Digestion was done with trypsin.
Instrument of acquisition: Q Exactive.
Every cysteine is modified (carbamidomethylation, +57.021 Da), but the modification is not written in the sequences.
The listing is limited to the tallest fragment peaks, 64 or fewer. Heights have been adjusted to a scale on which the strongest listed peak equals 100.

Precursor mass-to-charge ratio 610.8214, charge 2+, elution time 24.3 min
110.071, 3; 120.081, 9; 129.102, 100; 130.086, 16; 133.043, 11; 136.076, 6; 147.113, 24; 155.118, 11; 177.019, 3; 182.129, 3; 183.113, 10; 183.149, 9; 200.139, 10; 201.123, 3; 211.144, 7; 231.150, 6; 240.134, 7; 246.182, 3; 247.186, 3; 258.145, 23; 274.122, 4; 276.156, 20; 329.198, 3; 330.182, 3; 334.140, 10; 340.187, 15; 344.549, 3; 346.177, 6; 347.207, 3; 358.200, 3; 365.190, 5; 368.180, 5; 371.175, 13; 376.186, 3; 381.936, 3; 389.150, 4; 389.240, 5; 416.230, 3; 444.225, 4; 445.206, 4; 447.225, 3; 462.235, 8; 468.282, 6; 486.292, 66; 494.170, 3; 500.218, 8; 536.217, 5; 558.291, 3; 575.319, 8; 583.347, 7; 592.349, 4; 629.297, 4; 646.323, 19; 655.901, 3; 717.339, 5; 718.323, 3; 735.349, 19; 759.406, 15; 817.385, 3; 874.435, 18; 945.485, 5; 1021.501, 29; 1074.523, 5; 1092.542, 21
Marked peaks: {"imm F": 120.081, "y1-H2O": 129.102, "y1-NH3": 130.086, "imm C(cam)": 133.043, "y1": 147.113, "b2-H2O": 182.129, "b2-NH3": 183.113, "PL-CO internal": 183.149, "b2": 200.139, "PL internal": 211.144, "y2-H2O": 258.145, "IC internal": 274.122, "y2": 276.156, "b3-H2O": 329.198, "b3-NH3": 330.182, "AFD internal": 334.140, "PLE internal": 340.187, "b3": 347.207, "b6++": 368.180, "ICP internal": 371.175, "FDI internal": 376.186, "DIC internal": 389.150, "y3": 389.240, "b4-H2O": 444.225, "b4-NH3": 445.206, "AFDI internal": 447.225, "b4": 462.235, "y4-H2O": 468.282, "y4": 486.292, "CPLE internal": 500.218, "FDIC internal": 536.217, "b5-NH3": 558.291, "b5": 575.319, "y5-NH3": 629.297, "y5": 646.323, "b6-H2O": 717.339, "b6-NH3": 718.323, "b6": 735.349, "y6": 759.406, "y7": 874.435, "b8": 945.485, "y8": 1021.501, "b9": 1074.523, "y9": 1092.542}
Putative peptide: KAFDICPLEK [very strong, 99%]
Modifications: only the fixed ones
Formula: C55H89N13O16S
Calculated mass: 1219.6271 Da
Mass error: +0.9 ppm
Bond coverage: 9 of 9
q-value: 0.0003
Precursor neutral mass: 1219.628 Da